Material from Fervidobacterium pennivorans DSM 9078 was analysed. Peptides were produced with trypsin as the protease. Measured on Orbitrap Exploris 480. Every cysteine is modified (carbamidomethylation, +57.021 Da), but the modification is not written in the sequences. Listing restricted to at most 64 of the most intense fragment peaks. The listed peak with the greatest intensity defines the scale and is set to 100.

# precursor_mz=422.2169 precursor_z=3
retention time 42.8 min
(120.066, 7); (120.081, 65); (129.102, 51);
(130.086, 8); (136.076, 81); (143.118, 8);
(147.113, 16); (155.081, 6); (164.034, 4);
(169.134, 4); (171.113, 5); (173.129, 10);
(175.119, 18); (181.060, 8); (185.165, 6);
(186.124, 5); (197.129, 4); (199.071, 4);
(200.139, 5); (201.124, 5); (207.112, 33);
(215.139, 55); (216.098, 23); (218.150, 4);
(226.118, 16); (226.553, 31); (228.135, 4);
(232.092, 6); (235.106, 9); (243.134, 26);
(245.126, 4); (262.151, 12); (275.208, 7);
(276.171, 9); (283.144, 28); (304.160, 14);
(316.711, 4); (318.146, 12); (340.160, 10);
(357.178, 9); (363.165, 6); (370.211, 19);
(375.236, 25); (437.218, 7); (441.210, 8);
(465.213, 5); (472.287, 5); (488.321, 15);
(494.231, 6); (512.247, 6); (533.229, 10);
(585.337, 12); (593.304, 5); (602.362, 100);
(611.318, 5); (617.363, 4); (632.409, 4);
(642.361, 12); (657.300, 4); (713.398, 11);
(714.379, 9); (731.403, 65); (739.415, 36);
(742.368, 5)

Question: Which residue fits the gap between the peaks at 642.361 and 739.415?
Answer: It works out to 97.054, which fits proline (P) (residue mass 97.053).

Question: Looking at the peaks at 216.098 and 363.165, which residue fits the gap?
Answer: The gap amounts to 147.067; the matching residue is phenylalanine (F) at residue mass 147.068.

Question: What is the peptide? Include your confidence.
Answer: {"SQFYPGYFKK": "99%"}

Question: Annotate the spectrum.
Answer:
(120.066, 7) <?>; (120.081, 65) <imm. F>; (129.102, 51) <y1-18>;
(130.086, 8) <y1-17>; (136.076, 81) <imm. Y>; (143.118, 8) <?>;
(147.113, 16) <y1>; (155.081, 6) <?>; (164.034, 4) <?>;
(169.134, 4) <?>; (171.113, 5) <?>; (173.129, 10) <?>;
(175.119, 18) <?>; (181.060, 8) <?>; (185.165, 6) <?>;
(186.124, 5) <?>; (197.129, 4) <?>; (199.071, 4) <b2-17>;
(200.139, 5) <?>; (201.124, 5) <?>; (207.112, 33) <?>;
(215.139, 55) <?>; (216.098, 23) <b2>; (218.150, 4) <?>;
(226.118, 16) <?>; (226.553, 31) <?>; (228.135, 4) <?>;
(232.092, 6) <?>; (235.106, 9) <?>; (243.134, 26) <?>;
(245.126, 4) <?>; (262.151, 12) <?>; (275.208, 7) <y2>;
(276.171, 9) <?>; (283.144, 28) <?>; (304.160, 14) <?>;
(316.711, 4) <?>; (318.146, 12) <int. YPG>; (340.160, 10) <?>;
(357.178, 9) <?>; (363.165, 6) <b3>; (370.211, 19) <y6^2>;
(375.236, 25) <?>; (437.218, 7) <?>; (441.210, 8) <?>;
(465.213, 5) <int. FYPG>; (472.287, 5) <?>; (488.321, 15) <?>;
(494.231, 6) <?>; (512.247, 6) <?>; (533.229, 10) <?>;
(585.337, 12) <y4>; (593.304, 5) <int. PGYFK>; (602.362, 100) <?>;
(611.318, 5) <?>; (617.363, 4) <?>; (632.409, 4) <?>;
(642.361, 12) <y5>; (657.300, 4) <?>; (713.398, 11) <?>;
(714.379, 9) <?>; (731.403, 65) <?>; (739.415, 36) <y6>;
(742.368, 5) <?>

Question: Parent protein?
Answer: Methyl-accepting chemotaxis protein (Ferpe_0419, H9UAL6), residues 79 to 88.